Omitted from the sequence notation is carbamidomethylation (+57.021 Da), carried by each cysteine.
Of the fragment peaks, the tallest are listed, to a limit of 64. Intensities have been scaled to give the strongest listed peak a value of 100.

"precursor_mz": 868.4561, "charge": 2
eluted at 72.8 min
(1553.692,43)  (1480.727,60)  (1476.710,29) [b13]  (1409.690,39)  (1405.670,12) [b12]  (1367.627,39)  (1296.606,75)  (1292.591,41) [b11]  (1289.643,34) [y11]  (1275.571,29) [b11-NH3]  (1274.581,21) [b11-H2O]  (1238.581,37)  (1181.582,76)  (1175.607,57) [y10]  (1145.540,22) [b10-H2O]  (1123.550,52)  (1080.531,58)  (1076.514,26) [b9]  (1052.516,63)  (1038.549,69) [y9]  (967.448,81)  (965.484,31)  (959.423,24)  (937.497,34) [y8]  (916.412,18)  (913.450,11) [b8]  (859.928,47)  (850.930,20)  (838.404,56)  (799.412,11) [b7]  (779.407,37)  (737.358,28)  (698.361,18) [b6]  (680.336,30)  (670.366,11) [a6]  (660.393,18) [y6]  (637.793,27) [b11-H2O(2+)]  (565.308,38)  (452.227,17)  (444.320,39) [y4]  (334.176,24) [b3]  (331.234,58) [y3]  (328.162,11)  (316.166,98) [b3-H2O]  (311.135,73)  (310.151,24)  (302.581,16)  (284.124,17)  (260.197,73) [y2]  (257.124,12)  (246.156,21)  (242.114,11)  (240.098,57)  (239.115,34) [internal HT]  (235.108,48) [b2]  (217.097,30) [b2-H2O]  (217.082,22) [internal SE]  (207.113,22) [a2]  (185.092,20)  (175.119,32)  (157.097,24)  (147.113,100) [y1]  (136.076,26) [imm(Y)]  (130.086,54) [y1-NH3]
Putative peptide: FSVLNHTNYSELALK, confident
PTMs: none; Formula: C79H122N20O24; Theoretical neutral mass: 1734.8941 Da; Precursor error: +2.1 ppm; Intensity explained: 46%; Bond coverage: 12 of 14; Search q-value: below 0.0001; Protein: Acetyl-CoA carboxylase (KK1_025241, A0A151SDE1); Protein positions: 999-1013; Neutral mass: 1734.898 Da; Residues whose order the peaks leave open: F1-S2, S10-E11

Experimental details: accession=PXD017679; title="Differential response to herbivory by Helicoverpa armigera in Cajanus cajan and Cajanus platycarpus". Sampled organism(s): Cajanus cajan. Experimental condition: material: leaf. Enzymatic digestion was performed using trypsin. Instrument: Q Exactive HF.